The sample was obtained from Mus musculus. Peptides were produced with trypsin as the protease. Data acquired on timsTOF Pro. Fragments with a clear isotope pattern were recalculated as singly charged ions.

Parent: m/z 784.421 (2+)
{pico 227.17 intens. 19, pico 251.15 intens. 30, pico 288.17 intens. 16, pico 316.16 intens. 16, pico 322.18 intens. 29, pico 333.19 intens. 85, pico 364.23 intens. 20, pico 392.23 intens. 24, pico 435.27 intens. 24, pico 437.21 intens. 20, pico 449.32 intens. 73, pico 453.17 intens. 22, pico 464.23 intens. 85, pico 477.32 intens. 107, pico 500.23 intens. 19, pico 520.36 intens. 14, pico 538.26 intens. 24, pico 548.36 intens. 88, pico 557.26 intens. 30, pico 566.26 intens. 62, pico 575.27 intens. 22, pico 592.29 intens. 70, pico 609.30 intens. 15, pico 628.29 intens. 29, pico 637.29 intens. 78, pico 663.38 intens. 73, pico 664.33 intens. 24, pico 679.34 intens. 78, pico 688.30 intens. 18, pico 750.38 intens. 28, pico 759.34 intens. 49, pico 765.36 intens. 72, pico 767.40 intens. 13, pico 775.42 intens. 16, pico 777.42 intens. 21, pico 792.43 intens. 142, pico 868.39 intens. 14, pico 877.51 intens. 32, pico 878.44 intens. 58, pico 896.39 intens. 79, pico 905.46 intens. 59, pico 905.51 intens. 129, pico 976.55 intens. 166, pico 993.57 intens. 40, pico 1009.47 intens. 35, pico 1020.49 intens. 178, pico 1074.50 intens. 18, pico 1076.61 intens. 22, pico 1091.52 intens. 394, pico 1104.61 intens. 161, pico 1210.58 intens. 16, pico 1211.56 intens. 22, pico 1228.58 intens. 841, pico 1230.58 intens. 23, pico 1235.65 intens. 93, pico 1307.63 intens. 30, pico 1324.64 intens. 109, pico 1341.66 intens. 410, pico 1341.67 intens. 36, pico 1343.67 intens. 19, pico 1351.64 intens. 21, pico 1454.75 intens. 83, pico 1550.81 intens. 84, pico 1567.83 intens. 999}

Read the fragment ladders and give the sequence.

In neutral form, the 2+ precursor at m/z 784.421 has a mass of 1566.827 Da.

Stepping through the y ions from the C-terminus, beginning from water plus a proton (19.018):
y2 333.19: +314.17 = a gap that fits K + W (order open)
y3 464.23: +131.04 = M
y4 592.29: +128.06 = Q
y(n) 905.46: +313.17 = a gap, not read here
y(n) 1020.49: +115.03 = D
y(n) 1091.52: +71.03 = A
y(n) 1228.58: +137.06 = H
y(n) 1341.66: +113.08 = L/I
y(n) 1454.75: +113.09 = L/I
From the last y ion to the whole peptide (MH+): 113.08 = L/I

Stepping through the b ions from the N-terminus, beginning from a proton (1.007):
b2 227.17: +226.16 = a mass that would fit L/I + L/I
b4 477.32: +250.15 = a gap that fits H + L/I (order open)
b5 548.36: +71.04 = A
b6 663.38: +115.02 = D
b7 792.43: +129.05 = E
b8 905.51: +113.08 = L/I
b9 976.55: +71.04 = A
b10 1104.61: +128.06 = Q
b11 1235.65: +131.04 = M
Delta mass, final b ion to full peptide (MH+ minus water): 314.17 = a gap that fits K + W (order open)

What the steps support is LLLHADELAQM<gap 314.17>; they leave the rest open. L stands for leucine or isoleucine, which have the same mass.

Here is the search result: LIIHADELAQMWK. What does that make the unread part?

Gap 314.17 -> WK (314.174)
Peptide mass: 1566.823 Da (calculated).

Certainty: 99%
Peak annotations:
- b2+, 227.17
- y2-NH3+, 316.16
- y2+, 333.19
- internal-IIH, 364.23
- internal-IIHA, 435.27
- internal-IHAD, 437.21
- a4+, 449.32
- y3+, 464.23
- b4+, 477.32
- a5+, 520.36
- b5+, 548.36
- y4-NH3+, 575.27
- y4+, 592.29
- b6+, 663.38
- b7+, 792.43
- a8+, 877.51
- y7+, 905.46
- b8+, 905.51
- b9+, 976.55
- y8+, 1020.49
- y9-NH3+, 1074.50
- a10+, 1076.61
- y9+, 1091.52
- b10+, 1104.61
- y10-H2O+, 1210.58
- y10-NH3+, 1211.56
- y10+, 1228.58
- b11+, 1235.65
- y11-NH3+, 1324.64
- y11+, 1341.66
- y12+, 1454.75
- parent+, 1567.83